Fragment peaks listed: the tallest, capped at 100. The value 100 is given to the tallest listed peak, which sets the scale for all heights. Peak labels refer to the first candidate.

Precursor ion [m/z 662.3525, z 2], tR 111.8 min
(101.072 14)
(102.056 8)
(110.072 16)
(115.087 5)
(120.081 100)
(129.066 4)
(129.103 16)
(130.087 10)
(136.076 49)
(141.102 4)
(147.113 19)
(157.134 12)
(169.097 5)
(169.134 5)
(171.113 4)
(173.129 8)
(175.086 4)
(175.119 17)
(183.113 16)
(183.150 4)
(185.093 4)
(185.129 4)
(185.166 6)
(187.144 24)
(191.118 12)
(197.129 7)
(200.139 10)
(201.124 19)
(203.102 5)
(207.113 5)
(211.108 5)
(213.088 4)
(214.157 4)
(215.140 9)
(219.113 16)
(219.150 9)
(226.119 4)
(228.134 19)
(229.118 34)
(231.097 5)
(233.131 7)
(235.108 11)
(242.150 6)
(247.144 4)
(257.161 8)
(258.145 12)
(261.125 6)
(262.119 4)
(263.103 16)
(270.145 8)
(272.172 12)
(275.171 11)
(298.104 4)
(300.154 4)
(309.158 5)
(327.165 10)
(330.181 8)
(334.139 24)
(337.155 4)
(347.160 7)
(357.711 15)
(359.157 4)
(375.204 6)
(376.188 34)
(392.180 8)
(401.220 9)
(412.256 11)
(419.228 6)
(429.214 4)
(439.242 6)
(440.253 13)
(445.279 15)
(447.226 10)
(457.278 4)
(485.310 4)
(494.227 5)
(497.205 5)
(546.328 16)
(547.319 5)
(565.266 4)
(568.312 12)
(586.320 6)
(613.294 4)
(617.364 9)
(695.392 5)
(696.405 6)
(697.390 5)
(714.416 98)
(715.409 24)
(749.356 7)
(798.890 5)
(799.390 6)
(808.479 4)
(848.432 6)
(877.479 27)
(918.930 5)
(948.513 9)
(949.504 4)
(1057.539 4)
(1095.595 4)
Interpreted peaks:
m/z 147.11: y1
m/z 275.17: y2
m/z 445.28: y4
m/z 546.33: y5
m/z 617.36: y6
m/z 714.42: y7
m/z 357.71: y7²⁺
m/z 877.48: y8
m/z 439.24: y8²⁺
m/z 948.51: y9
m/z 1095.60: y10
m/z 229.12: b2
m/z 376.19: b3
m/z 447.23: b4
m/z 129.10: y1-H2O
m/z 130.09: y1-NH3
m/z 257.16: y2-H2O
m/z 258.15: y2-NH3
m/z 696.41: y7-H2O
m/z 697.39: y7-NH3
m/z 211.11: b2-H2O
m/z 359.16: b3-NH3
m/z 429.21: b4-H2O
m/z 201.12: a2
m/z 419.23: a4
m/z 141.10: PA-CO internal
m/z 169.10: PA internal
m/z 171.11: GL internal
m/z 191.12: FA-CO internal
m/z 207.11: AY-CO internal
m/z 214.16: LQ-CO internal
m/z 219.11: FA internal
m/z 233.13: YP-CO internal
m/z 235.11: AY internal
m/z 242.15: LQ internal
m/z 261.13: YP internal
m/z 263.10: N[Deamidated]F internal
m/z 270.15: PAT internal
m/z 327.17: PATG internal
m/z 334.14: N[Deamidated]FA internal
m/z 440.25: PATGL internal
m/z 497.21: N[Deamidated]FAY internal
m/z 568.31: PATGLQ internal
m/z 101.07: imm Q
m/z 120.08: imm F
m/z 136.08: imm Y
Matches:
#1 LN[Deamidated]FAYPATGLQK, 0.95
PTMs: deamidation on N2
Chemical formula: C62H94N14O18
Calculated monoisotopic mass: 1322.6871 Da
Error: +2.6 ppm
Share of listed intensity explained: 65%
Bonds covered: 9 of 11
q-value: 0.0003
Species: Caenorhabditis elegans
Residues the ladder does not order: L1-N2, G9-L10

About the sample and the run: The study covers Caenorhabditis elegans and Homo sapiens. Enzyme used for proteolysis: trypsin. Spectra were acquired by HCD fragmentation; the instrument was Q Exactive HF.